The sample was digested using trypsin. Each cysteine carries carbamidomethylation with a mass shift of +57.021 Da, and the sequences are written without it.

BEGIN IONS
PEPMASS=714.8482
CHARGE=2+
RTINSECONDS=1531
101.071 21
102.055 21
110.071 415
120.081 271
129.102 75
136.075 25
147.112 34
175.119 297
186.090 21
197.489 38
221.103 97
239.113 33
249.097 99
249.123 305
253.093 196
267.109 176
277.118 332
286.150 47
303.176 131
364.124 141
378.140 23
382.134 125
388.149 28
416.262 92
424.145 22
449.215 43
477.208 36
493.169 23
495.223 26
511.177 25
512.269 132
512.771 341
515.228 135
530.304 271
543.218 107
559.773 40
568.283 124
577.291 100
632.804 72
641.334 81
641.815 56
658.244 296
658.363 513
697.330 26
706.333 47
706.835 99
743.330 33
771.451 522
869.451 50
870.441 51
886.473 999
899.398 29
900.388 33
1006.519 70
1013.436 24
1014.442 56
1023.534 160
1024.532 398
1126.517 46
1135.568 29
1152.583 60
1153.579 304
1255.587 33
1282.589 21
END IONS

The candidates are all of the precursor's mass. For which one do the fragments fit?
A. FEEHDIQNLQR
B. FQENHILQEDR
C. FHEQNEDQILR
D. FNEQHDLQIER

A.

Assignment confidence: 0.99
Matched peaks: 175.119 (y1); 303.176 (y2); 416.262 (y3); 530.304 (y4); 658.363 (y5); 771.451 (y6); 886.473 (y7); 1023.534 (y8); 512.269 (y8++); 1152.583 (y9); 277.118 (b2); 543.218 (b4); 658.244 (b5); 899.398 (b7); 1013.436 (b8); 1126.517 (b9); 286.150 (y2-NH3); 641.334 (y5-NH3); 869.451 (y7-NH3); 568.283 (y9-NH3++); 632.804 (y10-NH3++); 388.149 (b3-H2O); 249.123 (a2); 515.228 (a4); 706.333 (p-NH3++); 239.113 (internal EH-CO); 249.097 (internal EH-H2O); 253.093 (internal HD); 267.109 (internal EH); 364.124 (internal EHD-H2O); 382.134 (internal EHD); 495.223 (internal EHDI); 511.177 (internal EEHD); 101.071 (immonium Q); 102.055 (immonium E); 110.071 (immonium H); 120.081 (immonium F)